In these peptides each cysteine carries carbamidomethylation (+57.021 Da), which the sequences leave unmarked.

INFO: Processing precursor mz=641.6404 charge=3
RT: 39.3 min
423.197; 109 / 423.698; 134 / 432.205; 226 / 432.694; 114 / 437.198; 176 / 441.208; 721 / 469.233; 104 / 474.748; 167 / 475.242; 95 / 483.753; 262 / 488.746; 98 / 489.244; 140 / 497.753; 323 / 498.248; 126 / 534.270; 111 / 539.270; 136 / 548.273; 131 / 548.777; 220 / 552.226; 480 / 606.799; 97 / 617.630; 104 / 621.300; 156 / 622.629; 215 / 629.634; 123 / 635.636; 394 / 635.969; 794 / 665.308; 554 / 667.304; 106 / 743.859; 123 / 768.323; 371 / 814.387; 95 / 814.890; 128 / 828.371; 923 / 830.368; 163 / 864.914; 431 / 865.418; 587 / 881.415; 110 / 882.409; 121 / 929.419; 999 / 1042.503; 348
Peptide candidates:
  GHTDNDKLLTYLDMMR (confidence 0.99)
Mods: none
Monoisotopic mass: 1921.9026 Da
Error: -1.7 ppm
Explained intensity: 78%
Bond coverage: 10 of 15
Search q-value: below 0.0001
Observed mass: 1921.899 Da
Order not fixed by the main ion series: D4-K7, M14-R16
Matched peaks: b8-H2O^2 at 432.205; b8-NH3^2 at 432.694; y3 at 437.198; b8^2 at 441.208; b9-H2O^2 at 488.746; b9^2 at 497.753; b10-H2O^2 at 539.270; b10^2 at 548.273; y4 at 552.226; y15^3 at 622.629; p-H2O^3 at 635.636; p-NH3^3 at 635.969; y5 at 665.308; b13^2 at 743.859; b7 at 768.323; y13^2 at 814.387; y13^2+i at 814.890; y6 at 828.371; y14^2 at 864.914; y14^2+i at 865.418; b8 at 881.415; y7 at 929.419; y8 at 1042.503

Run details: This one is from Flavobacterium sp. F52. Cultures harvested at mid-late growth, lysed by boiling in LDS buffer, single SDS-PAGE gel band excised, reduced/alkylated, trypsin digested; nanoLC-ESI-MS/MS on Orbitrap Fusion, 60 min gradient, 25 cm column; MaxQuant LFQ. The sample: strain: DSM2064 (UW101); material: whole cells; medium: minimal A medium with glucose. The peptides come from proteins digested with trypsin. The experiment used Orbitrap Fusion as its mass spectrometer.